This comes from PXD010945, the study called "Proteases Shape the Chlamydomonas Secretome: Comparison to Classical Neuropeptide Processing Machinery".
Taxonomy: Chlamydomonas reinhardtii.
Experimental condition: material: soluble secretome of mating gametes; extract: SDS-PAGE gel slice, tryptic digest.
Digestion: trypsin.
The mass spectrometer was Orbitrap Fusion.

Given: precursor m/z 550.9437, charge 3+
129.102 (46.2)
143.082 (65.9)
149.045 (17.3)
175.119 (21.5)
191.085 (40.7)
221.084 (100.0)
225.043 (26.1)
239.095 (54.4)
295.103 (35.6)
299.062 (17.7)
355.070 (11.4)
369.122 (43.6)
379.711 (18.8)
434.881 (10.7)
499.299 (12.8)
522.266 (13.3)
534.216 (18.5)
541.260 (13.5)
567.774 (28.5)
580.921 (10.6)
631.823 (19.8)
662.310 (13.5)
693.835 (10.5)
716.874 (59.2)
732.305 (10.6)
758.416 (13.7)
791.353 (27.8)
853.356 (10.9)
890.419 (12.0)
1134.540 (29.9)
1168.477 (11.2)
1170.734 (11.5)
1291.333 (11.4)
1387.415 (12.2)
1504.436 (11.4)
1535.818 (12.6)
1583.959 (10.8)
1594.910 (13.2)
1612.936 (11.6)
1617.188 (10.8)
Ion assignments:
175.119  y1+
534.216  y4+
662.310  y5+
791.353  y6+
890.419  y7+
1134.540  y9+
567.774  y9++
631.823  y10++
716.874  y12++
191.085  a2+
Proposed peptide: SMGLKPFVEKDEDR
Confidence: near certain
Lower-ranked matches: none found
Molecular formula: C71H115N19O24S | Monoisotopic mass: 1649.8083 Da | Backbone bonds with an ion: 8 of 13 | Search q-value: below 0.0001 | Source protein: alanine--glyoxylate transaminase (CHLRE_06g294650v5, A8JFJ2) | Residues: 336-349 | Taxon: Chlamydomonas reinhardtii | Neutral mass: 1649.809 Da | Order not shown by the fragments: S1-M2, G3-L4, P6-F7, D11-D13